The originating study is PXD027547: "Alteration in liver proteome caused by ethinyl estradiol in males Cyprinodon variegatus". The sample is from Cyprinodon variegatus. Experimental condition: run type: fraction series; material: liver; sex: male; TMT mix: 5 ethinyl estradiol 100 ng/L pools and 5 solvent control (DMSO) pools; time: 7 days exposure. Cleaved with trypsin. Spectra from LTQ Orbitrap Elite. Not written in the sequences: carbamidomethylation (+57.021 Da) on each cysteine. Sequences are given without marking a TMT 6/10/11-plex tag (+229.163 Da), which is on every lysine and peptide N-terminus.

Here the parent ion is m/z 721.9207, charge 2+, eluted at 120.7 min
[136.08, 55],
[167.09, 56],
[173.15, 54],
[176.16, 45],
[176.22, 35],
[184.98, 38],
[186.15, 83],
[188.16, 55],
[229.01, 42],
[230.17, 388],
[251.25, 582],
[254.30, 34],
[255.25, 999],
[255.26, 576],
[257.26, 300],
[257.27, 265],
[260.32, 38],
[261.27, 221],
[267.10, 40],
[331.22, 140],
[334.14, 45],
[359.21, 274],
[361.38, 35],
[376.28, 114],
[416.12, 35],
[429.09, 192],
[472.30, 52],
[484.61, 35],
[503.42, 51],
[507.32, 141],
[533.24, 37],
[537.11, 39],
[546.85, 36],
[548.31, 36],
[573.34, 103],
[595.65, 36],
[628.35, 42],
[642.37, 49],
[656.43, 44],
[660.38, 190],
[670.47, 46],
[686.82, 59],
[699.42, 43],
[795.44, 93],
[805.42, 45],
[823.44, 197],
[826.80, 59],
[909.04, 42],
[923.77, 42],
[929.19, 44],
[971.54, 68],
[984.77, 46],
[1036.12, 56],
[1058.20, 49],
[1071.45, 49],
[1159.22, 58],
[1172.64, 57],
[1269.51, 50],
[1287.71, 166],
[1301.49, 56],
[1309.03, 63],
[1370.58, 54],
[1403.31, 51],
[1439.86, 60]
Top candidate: EITSYIMK, 0.99
PTMs: only the fixed ones
Molecular formula: C60[13C]8H113N11[15N]2O18S
Error: +0.8 ppm
Matched intensity: 27%
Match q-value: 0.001
Measured neutral mass: 1441.827 Da
Order not fixed by the main ion series: none
Assigned peaks:
| m/z | ion |
|---|---|
| 376.28 | y1+ |
| 507.32 | y2+ |
| 971.54 | y6+ |
| 359.21 | b1+ |
| 472.30 | b2+ |
| 573.34 | b3+ |
| 660.38 | b4+ |
| 823.44 | b5+ |
| 642.37 | b4-H2O+ |
| 805.42 | b5-H2O+ |
| 331.22 | a1+ |
| 795.44 | a5+ |
| 136.08 | imm Y |
| 230.17 | whole tag |